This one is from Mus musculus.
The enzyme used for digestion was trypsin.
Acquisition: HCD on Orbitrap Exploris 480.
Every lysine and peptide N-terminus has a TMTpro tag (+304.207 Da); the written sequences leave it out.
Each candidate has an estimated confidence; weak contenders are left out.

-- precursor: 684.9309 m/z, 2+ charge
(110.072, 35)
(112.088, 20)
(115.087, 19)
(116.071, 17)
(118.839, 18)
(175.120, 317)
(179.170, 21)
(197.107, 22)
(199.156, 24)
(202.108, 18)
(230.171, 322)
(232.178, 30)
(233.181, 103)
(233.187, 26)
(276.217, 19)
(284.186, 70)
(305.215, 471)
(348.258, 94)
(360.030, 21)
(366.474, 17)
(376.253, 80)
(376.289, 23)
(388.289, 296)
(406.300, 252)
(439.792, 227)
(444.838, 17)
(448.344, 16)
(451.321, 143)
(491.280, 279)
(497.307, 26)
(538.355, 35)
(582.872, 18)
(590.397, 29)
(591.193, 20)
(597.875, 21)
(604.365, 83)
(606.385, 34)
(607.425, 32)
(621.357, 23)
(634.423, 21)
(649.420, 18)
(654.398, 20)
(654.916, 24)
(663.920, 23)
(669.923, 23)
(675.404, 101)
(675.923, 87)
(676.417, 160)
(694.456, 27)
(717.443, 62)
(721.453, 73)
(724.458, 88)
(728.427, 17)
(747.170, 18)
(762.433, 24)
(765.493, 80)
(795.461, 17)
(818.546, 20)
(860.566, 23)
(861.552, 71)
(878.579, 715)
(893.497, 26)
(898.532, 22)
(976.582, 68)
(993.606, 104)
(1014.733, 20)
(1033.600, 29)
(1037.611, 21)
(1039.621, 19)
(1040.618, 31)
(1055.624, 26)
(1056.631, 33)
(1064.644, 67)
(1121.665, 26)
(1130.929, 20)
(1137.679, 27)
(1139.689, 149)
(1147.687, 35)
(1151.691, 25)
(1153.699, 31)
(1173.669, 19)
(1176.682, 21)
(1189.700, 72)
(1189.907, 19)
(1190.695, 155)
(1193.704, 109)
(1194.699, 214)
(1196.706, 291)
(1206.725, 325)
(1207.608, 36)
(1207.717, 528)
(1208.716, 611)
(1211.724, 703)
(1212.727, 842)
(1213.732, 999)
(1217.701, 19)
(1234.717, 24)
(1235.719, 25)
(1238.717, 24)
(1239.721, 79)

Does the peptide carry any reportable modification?
None to report.

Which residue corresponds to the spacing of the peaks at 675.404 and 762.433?
Gap: 87.029 | Match: serine (S) | Residue mass: 87.032

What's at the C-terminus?
R, arginine.

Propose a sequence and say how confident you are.
ADLASKR (0.99)

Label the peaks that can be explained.
112.09 immonium R-NH3
175.12 y1
305.22 whole tag
348.26 a1
376.25 b1
439.79 y5²⁺
491.28 b2
497.31 y6²⁺
590.40 y2-NH3
597.88 b6²⁺
604.37 b3
607.43 y2
675.40 b4
675.92 parent-H2O²⁺
676.42 parent-NH3²⁺
694.46 y3
762.43 b5
765.49 y4
860.57 y5-H2O
861.55 y5-NH3
878.58 y5
976.58 y6-NH3
993.61 y6

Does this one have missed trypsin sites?
Missed cleavages: 1; C-terminal to K6.

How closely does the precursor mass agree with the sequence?
Computed m/z 684.9264, giving +6.6 ppm error.